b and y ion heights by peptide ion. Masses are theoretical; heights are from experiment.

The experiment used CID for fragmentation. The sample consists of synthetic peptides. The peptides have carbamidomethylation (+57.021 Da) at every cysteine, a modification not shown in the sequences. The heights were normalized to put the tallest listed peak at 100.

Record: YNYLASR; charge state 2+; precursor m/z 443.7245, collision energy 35
175.119	3	y1
223.640	1	y4 2+
262.151	13	y2
278.114	62	b2
305.171	2	y5 2+
333.188	52	y3
362.193	1	y6 2+
446.272	2	y4
554.261	9	b4
609.336	100	y5
625.298	4	b5
712.330	1	b6
723.378	9	y6

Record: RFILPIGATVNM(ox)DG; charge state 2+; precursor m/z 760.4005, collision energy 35
304.177	2	b2
338.102	4	y3
399.255	1	b7 2+
417.261	16	b3
452.145	24	y4
485.298	1	b9 2+
530.345	100	b4
534.832	1	b10 2+
551.213	9	y5
627.398	7	b5
652.261	35	y6
665.371	41	b12 2+
722.884	23	b13 2+
723.298	49	y7
740.482	33	b6
780.319	19	y8
797.503	5	b7
868.540	38	b8
893.403	4	y9
969.588	13	b9
990.456	98	y10
1068.656	46	b10
1103.540	21	y11
1182.699	8	b11
1216.624	1	y12
1363.693	1	y13

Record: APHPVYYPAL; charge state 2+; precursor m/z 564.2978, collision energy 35
169.097	5	b2
203.139	1	y2
300.192	55	y3
306.156	2	b3
333.174	1	b6 2+
403.209	1	b4
414.706	5	b7 2+
463.232	72	b8 2+
463.255	72	y4
480.253	1	y8 2+
498.751	100	b9 2+
502.277	7	b5
626.318	5	y5
665.341	27	b6
725.387	1	y6
822.440	3	y7
828.404	88	b7
925.457	1	b8
959.499	1	y8
996.494	29	b9